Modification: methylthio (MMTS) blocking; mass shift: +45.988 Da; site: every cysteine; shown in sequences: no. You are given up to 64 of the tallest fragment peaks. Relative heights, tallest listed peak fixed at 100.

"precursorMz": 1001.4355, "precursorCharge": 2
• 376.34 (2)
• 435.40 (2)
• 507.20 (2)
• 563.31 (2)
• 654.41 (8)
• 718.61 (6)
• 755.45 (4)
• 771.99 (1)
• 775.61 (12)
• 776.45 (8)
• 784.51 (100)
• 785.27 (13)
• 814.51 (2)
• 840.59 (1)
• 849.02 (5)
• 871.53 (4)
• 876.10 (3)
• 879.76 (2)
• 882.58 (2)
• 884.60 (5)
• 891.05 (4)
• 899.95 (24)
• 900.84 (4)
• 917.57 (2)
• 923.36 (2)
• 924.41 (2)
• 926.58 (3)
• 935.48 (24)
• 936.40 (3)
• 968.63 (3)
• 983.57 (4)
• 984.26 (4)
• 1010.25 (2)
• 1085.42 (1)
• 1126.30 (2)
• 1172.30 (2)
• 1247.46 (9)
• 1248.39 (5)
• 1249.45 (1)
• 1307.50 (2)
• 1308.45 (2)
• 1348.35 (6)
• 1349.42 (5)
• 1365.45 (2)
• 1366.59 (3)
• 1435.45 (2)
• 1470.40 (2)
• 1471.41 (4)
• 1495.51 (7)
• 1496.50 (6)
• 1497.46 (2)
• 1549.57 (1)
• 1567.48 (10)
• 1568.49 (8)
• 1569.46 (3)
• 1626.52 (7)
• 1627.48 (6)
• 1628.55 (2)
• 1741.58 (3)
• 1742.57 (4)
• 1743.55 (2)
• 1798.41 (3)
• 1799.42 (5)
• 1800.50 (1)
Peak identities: y13 2+ at 784.51 | b16 2+ at 935.48 | y13-H2O 2+ or y13-NH3 2+ at 775.61 | y13 at 1567.48 | b11 at 1247.46 | y13 iso1 at 1568.49 | b13 at 1495.51 | b14 at 1626.52 | b14 iso1 at 1627.48 | b12 at 1348.35 | b13 iso1 at 1496.50 | b11 iso1 at 1248.39 | b12 iso1 at 1349.42 | b15 iso1 at 1742.57 | b15 at 1741.58 | y12 at 1470.40 | y4 at 507.20 | y13-H2O at 1549.57
Plausible peptides: {"AYAEPPPRDSYTFMDQN": "high, 99%"}
Formula: C88H124N22O30S | Monoisotopic mass: 2000.8574 Da | Mass error: -0.5 ppm | Intensity explained: 57% | Bonds covered: 8 of 16 | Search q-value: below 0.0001 | From protein: NADH dehydrogenase [ubiquinone] iron-sulfur protein 5 (BEMITA_LOCUS10996, A0A9P0F521) | Position in protein: 95-111 | Observed mass: 2000.856 Da

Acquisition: Material from Bemisia tabaci was analysed. Experimental condition: material: whole adult insects; medium: cotton seedlings. The peptides result from digestion with trypsin. The mass spectrometer used for acquisition was LTQ Orbitrap Velos. Expect fragment mass errors of up to 0.5 m/z.